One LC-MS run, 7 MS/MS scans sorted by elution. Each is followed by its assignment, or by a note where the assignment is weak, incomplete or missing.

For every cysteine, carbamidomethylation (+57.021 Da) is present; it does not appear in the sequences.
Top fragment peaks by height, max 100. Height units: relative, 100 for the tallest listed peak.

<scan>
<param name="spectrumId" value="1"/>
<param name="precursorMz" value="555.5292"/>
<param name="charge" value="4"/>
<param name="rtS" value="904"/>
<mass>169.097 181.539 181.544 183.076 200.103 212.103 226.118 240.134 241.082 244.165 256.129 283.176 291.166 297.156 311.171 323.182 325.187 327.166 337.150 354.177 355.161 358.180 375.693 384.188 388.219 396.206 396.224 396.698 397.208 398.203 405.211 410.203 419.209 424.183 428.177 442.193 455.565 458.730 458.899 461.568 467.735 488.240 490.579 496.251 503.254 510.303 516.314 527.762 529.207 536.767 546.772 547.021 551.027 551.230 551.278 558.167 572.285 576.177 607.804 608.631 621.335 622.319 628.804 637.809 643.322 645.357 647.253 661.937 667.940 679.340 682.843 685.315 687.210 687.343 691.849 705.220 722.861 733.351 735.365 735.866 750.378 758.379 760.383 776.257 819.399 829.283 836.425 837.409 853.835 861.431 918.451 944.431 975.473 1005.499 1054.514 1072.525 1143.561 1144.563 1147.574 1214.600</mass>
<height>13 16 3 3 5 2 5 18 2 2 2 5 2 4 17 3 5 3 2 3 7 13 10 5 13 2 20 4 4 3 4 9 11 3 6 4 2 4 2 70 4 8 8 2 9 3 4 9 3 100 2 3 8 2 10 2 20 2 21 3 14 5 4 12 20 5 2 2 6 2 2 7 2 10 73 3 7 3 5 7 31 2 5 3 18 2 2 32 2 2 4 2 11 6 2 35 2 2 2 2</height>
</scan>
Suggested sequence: APVQ(deam)PQQSPAAAPGGTDEKPSGK (45%) / APVQPQ(deam)QSPAAAPGGTDEKPSGK (35%) / APVQPQQ(deam)SPAAAPGGTDEKPSGK (15%)
Assigned peaks (first sequence): 536.77 [y11++]; 691.85 [y15++]; 461.57 [y15+++]; 1072.53 [y11]; 837.41 [b8]; 750.38 [b7]; 607.80 [y13++]; 572.29 [y12++]; 643.32 [y14++]; 819.40 [b8-H2O]; 240.13 [int. PAA]; 311.17 [int. PAAA]; 358.18 [y11+++]; 388.22 [y4]; 169.10 [b2]; 975.47 [y10]; 551.28 [precursor-NH3++++]; 527.76 [y11-H2O++]; 490.58 [y16+++]; 488.24 [y10++]; 551.03 [precursor-H2O++++]; 355.16 [int. Q(deam)PQ]; 735.87 [y16++ isotope]; 428.18 [int. PGGTD]; 1005.50 [b10]; 735.37 [y16++]; 760.38 [y7]; 645.36 [y6]; 622.32 [b6]; 226.12 [int. PQ]; 384.19 [int. QSPA]; 918.45 [y9]; 297.16 [int. AAPG]; 516.31 [y5]; 397.21 [b4]; 327.17 [int. SPAA]; 323.18 [y6++]; 354.18 [int. PQQ]; 733.35 [b7-NH3]; 1214.60 [y13]; 679.34 [int. PVQ(deam)PQQ]; 256.13 [int. SPA]; 1144.56 [y12 isotope]; 1147.57 [b12]; 1143.56 [y12]; 861.43 [y8]; 1054.51 [y11-H2O]; 212.10 [int. PGG]; 291.17 [y3]; 682.84 [y15-H2O++]

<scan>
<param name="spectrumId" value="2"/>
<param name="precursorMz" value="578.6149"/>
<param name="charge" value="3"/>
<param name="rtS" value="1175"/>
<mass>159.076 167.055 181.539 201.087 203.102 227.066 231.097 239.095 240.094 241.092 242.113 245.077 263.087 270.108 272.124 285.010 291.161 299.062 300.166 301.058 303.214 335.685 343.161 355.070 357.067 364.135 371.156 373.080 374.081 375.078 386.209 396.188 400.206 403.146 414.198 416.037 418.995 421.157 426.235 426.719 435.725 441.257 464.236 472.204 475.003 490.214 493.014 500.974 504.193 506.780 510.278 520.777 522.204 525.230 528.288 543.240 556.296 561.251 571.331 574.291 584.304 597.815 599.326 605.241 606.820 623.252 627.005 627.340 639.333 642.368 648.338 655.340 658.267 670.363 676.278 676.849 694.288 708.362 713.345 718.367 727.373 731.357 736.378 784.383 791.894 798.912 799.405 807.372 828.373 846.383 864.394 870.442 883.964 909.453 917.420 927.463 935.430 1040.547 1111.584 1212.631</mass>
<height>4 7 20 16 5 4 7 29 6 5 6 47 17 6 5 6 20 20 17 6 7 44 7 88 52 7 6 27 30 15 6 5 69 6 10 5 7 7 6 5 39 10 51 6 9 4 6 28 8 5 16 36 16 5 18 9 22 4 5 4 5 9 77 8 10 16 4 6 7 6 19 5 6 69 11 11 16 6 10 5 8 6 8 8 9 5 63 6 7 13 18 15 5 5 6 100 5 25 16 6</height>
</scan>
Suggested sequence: RAAAASAAEAGIATTGTED (99%)
Backbone bonds with an ion: 13 of 18
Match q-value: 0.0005
Termini: one end was not made by the enzyme
Order not fixed by the main ion series: R1-A5, E18-D19
Assigned peaks: 927.46 [b11]; 599.33 [b7]; 400.21 [b9++]; 670.36 [b8]; 799.41 [b9]; 464.24 [b11++]; 245.08 [y2-H2O]; 335.69 [b8++]; 435.73 [b10++]; 520.78 [b12++]; 1040.55 [b12]; 556.30 [b13++]; 291.16 [b7-H2O++]; 648.34 [b15-H2O++]; 528.29 [b6]; 864.39 [y9]; 263.09 [y2]; 300.17 [b7++]; 1111.58 [b13]; 201.09 [int. AE]; 510.28 [b6-H2O]; 623.25 [y6]; 694.29 [y7]; 522.20 [y5]; 870.44 [b10]; 846.38 [y9-H2O]; 676.28 [y7-H2O]; 676.85 [b16-H2O++]; 441.26 [b5]; 606.82 [b14++]; 791.89 [b18-H2O++]; 597.82 [b14-H2O++]; 727.37 [b17-H2O++]; 736.38 [b17++]; 504.19 [y5-H2O]; 605.24 [y6-H2O]; 421.16 [y4]; 364.14 [y3]; 343.16 [int. AAEA]; 231.10 [int. TE]; 917.42 [y10-H2O]; 642.37 [a8]; 807.37 [y8]; 403.15 [y4-H2O]; 1212.63 [b14]; 571.33 [a7]; 426.72 [b10-H2O++]; 935.43 [y10]; 203.10 [int. TT]; 909.45 [b11-H2O]; 272.12 [int. AAE]; 159.08 [int. AS]

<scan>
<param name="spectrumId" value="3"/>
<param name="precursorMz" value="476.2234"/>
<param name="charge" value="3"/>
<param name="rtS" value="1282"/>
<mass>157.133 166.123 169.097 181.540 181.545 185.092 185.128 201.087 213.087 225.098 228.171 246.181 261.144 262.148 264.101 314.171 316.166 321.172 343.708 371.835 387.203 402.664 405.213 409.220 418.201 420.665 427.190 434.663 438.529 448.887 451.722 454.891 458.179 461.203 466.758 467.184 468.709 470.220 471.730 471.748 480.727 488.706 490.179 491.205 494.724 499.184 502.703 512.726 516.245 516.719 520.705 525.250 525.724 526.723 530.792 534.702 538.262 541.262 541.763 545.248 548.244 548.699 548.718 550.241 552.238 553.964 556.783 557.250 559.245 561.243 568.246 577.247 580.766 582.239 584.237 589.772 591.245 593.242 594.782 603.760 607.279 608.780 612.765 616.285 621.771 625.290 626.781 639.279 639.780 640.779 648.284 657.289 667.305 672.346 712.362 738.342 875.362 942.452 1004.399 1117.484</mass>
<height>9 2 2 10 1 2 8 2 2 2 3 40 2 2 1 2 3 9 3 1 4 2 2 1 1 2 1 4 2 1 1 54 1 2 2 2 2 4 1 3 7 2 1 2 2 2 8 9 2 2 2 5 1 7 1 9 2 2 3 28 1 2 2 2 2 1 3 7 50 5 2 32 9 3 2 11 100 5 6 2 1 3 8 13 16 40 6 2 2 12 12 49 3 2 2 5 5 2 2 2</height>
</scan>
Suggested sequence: no confident match

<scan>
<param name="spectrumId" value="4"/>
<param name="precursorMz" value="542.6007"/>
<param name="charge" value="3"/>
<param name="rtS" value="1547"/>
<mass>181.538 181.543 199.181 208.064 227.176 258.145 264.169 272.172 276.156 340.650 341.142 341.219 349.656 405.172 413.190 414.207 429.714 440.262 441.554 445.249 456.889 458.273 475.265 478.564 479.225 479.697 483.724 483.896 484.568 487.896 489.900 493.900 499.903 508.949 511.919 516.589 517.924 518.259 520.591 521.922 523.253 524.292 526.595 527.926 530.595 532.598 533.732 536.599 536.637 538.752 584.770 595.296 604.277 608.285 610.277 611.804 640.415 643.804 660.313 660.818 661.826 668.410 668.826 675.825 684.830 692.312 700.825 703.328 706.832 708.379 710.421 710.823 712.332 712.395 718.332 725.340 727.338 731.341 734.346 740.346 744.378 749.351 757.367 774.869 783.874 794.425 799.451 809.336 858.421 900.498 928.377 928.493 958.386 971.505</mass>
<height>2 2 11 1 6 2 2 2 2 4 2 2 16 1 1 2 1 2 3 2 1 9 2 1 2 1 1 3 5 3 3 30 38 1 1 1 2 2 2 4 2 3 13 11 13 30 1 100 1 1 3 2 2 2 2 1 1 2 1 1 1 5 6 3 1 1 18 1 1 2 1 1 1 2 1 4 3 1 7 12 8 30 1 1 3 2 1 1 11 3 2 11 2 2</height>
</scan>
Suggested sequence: RITSPLMEPSSIEK + a calcium ion in place of two protons (+37.947 Da) (site open) (40%) / none of these (60%)
Assigned peaks: 536.60 [precursor-H2O+++]; 740.35 [b13++]; 458.27 [b4]; 668.41 [b6]; 584.77 [y10++]; 675.83 [b12++]; 958.39 [y8]; 258.15 [y2-H2O]; 440.26 [b4-H2O]; 610.28 [b11-H2O++]; 276.16 [y2]; 483.72 [b8++]; 731.34 [b13-H2O++]; 405.17 [y7-H2O++]; 799.45 [b7]; 809.34 [y7-H2O]; 640.42 [a6]; 479.70 [y8++]

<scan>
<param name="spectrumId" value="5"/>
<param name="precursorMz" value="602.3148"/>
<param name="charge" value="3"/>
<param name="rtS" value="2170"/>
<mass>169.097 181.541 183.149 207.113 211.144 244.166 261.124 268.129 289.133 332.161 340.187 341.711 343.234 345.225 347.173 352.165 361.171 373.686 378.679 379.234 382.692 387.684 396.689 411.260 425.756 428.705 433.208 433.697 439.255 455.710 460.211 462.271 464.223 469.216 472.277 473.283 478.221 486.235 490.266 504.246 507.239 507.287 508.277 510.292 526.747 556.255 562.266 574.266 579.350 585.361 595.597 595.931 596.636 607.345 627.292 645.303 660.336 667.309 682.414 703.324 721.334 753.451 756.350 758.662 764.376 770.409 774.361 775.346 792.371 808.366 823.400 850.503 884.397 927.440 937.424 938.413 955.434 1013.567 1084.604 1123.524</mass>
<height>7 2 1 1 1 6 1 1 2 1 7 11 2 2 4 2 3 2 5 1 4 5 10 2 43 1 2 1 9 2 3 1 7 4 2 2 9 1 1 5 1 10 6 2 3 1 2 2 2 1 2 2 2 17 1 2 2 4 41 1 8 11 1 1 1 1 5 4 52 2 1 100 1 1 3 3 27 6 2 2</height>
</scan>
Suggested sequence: CKPSTFAYPAPLEVPK (99%)
Backbone bonds with an ion: 11 of 15
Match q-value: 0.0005
Termini: one end was not made by the enzyme
Order not fixed by the main ion series: C1-K2, P3-T5, P15-K16
Assigned peaks: 850.50 [y8]; 792.37 [b7]; 425.76 [y8++]; 682.41 [y6]; 955.43 [b8]; 607.35 [int. PAPLEV]; 341.71 [y6++]; 753.45 [y7]; 507.29 [y9++]; 396.69 [b7++]; 439.26 [int. PLEV]; 478.22 [b8++]; 721.33 [b6]; 169.10 [int. PA]; 340.19 [int. PLE]; 244.17 [y2]; 508.28 [int. PAPLE]; 1013.57 [y9]; 504.25 [int. PSTFA]; 774.36 [b7-H2O]; 387.68 [b7-H2O++]; 667.31 [int. PSTFAY]; 775.35 [b7-NH3]; 469.22 [b8-H2O++]; 361.17 [b6++]; 937.42 [b8-H2O]; 526.75 [b9++]; 938.41 [b8-NH3]; 574.27 [b5]; 343.23 [y3]; 596.64 [precursor-NH3+++]; 289.13 [b2]; 352.17 [b6-H2O++]; 472.28 [y4]; 1123.52 [b10]; 1084.60 [y10]; 562.27 [b10++]; 433.21 [int. PSTF]; 211.14 [int. PL]; 927.44 [a8]; 556.26 [b5-H2O]; 585.36 [y5]; 764.38 [a7]; 703.32 [b6-H2O]; 379.23 [int. PAPL]; 332.16 [int. AYP]; 183.15 [int. PL-CO]; 261.12 [int. YP]

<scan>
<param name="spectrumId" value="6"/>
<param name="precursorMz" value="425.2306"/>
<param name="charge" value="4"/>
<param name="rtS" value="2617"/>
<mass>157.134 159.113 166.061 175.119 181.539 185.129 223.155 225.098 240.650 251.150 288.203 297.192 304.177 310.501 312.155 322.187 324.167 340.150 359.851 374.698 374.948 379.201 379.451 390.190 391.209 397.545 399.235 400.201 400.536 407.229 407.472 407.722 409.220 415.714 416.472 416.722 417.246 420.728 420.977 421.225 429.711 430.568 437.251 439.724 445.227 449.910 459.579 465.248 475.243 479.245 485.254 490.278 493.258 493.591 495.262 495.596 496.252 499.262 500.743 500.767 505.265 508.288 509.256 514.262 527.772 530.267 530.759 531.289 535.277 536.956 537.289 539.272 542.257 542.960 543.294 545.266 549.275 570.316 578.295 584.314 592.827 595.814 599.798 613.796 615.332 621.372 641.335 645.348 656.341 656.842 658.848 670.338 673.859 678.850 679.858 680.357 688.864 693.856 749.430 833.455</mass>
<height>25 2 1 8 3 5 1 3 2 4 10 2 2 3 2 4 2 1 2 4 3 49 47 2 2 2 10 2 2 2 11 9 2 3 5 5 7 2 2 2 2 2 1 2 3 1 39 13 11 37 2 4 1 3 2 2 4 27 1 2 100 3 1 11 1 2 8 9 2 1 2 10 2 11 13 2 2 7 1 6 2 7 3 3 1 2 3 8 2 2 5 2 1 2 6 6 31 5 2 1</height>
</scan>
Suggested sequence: no peptide assigned

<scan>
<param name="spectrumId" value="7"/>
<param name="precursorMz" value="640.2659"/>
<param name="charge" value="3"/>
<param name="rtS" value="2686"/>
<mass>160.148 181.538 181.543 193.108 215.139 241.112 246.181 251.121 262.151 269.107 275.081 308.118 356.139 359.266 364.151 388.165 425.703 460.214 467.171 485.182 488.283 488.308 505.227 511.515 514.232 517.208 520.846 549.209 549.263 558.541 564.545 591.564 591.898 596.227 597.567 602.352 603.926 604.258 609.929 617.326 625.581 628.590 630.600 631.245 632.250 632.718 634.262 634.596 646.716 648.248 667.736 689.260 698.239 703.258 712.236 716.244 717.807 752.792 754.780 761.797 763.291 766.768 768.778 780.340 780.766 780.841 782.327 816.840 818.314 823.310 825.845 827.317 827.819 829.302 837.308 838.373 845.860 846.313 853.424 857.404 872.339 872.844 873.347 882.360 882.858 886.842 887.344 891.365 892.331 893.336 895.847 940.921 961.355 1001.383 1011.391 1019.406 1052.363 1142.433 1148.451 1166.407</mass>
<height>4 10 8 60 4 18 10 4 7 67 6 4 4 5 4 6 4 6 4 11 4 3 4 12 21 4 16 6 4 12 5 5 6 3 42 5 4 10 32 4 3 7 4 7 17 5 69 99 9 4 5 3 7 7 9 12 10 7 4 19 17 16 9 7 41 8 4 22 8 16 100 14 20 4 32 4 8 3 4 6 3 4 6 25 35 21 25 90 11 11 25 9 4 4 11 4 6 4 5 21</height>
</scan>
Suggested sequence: no confident match

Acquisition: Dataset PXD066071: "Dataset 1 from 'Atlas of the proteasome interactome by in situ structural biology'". Sample species: Homo sapiens. Experimental condition: treatment: in situ SDA crosslinking with UV; fraction: SEC fraction 8. Proteins were cut into peptides with trypsin. Measurements were performed with Orbitrap Eclipse as the instrument.